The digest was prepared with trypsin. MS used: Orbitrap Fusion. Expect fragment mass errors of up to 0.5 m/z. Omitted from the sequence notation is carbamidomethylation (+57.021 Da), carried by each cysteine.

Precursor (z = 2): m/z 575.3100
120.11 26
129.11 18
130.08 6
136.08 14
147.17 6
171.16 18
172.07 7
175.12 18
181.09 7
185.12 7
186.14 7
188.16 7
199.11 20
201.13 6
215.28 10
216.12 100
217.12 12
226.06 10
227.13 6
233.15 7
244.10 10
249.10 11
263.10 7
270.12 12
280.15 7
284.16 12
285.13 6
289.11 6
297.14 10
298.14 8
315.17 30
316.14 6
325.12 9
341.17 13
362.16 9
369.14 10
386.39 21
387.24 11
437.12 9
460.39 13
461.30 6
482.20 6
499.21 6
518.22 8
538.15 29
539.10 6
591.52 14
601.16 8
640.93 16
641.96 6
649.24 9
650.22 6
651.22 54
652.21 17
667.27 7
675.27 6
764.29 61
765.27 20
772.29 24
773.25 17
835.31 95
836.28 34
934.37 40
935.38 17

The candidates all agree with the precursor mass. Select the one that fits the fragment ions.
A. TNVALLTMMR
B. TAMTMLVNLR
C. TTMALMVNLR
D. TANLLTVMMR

Which one? A, TNVALLTMMR.

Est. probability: 0.99
Peak annotations: b2 at 216.12 | y7 at 835.31 | y6 at 764.29 | y5 at 651.22 | y8 at 934.37 | y7 M+1 at 836.28 | b3 at 315.17 | y4 at 538.15 | y6 M+1 at 765.27 | b2-NH3 at 199.11 | y1 at 175.12 | y5 M+1 at 652.21 | y8 M+1 at 935.38 | b4-NH3 at 369.14 | b3-H2O at 297.14 | y3 at 437.12 | a2 at 188.16 | b5-NH3 at 482.20 | y4 M+1 at 539.10 | b5 at 499.21 | y2-NH3 at 289.11